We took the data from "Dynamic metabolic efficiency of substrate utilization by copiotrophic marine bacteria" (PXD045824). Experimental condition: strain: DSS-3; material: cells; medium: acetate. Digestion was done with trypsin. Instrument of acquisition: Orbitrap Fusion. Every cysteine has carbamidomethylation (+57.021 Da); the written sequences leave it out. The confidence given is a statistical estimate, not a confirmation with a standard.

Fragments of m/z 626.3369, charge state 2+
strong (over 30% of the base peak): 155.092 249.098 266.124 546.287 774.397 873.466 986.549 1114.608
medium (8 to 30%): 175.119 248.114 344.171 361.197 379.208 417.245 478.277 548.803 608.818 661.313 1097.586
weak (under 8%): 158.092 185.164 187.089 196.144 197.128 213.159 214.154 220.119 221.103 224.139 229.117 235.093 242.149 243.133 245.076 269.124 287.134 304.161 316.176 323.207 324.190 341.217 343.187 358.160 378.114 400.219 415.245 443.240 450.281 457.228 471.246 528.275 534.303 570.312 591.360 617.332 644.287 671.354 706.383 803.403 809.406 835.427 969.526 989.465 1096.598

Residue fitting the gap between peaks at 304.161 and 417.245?
The peaks are 113.084 apart, matching leucine or isoleucine (L/I) with residue mass 113.084.

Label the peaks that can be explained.
mz,ion
986.549,y8
266.124,b2
873.466,y7
1114.608,y9
249.098,b2-17
546.287,y4
774.397,y6
175.119,y1
361.197,b3-18
661.313,y5
1097.586,y9-17
379.208,b3
248.114,b2-18
417.245,y3
478.277,b4
548.803,y9-18^2
1096.598,y9-18
214.154,int. QL-28
242.149,int. QL
358.160,int. IDE
341.217,int. QLV
287.134,y2-17
617.332,prec-18^2
528.275,y4-18
158.092,y1-17
706.383,b6
245.076,int. DE
400.219,y3-17
450.281,a4
835.427,b7
185.164,int. LV-28
213.159,int. LV
304.161,y2
457.228,int. VIDE
591.360,b5
243.133,int. EL
644.287,y5-17
229.117,int. ID
471.246,int. IDEL
969.526,y8-17

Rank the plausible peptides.
HQLVIDELER - near certain